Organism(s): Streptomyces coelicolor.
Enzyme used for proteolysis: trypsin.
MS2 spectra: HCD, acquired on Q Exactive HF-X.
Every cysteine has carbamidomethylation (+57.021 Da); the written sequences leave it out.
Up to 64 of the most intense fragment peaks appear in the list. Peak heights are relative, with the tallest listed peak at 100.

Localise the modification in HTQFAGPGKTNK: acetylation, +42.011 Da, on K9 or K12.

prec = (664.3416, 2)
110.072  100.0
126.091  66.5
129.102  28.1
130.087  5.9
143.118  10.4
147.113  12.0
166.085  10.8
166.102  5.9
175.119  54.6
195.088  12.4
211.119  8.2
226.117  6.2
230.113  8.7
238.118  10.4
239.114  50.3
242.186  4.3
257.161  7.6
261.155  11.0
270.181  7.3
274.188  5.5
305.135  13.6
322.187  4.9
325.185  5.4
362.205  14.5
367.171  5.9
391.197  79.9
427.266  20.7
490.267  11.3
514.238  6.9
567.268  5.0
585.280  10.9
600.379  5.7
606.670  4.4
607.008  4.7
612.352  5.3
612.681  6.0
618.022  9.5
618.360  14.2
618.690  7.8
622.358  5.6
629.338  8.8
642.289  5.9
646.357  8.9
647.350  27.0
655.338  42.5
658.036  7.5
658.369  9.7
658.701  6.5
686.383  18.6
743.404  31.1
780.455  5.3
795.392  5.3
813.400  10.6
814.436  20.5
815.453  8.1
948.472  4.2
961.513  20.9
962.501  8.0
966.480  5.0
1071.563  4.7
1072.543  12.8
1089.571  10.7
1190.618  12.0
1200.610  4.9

The site of modification is K9; the peptide is HTQFAGPGK[Acetyl]TNK. A fit to y1 at 147.113, y2 at 261.155 and y3 at 362.205 is obtained with K9 and not with K12.

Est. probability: 0.99
Matched peaks: 147.113 (y1 +K), 261.155 (y2 +N), 362.205 (y3 +T), 686.383 (y6 +PGK[Acetyl]), 743.404 (y7 +G), 814.436 (y8 +A), 961.513 (y9 +F), 1089.571 (y10 +Q), 1190.618 (y11 +T), 239.114 (b2 +HT), 367.171 (b3 +Q), 514.238 (b4 +F), 585.280 (b5 +A), 642.289 (b6 +G), 966.480 (b9 +PGK[Acetyl]), 129.102 (y1-H2O), 130.087 (y1-NH3), 1071.563 (y10-H2O), 1072.543 (y10-NH3), 567.268 (b5-H2O), 948.472 (b9-H2O), 211.119 (a2), 655.338 (p-H2O(2+)), 226.117 (int AGP), 230.113 (int TQ), 325.185 (int PGK[Acetyl]), 110.072 (imm. H), 126.091 (imm. K(ac)-NH3), 143.118 (imm. K(ac))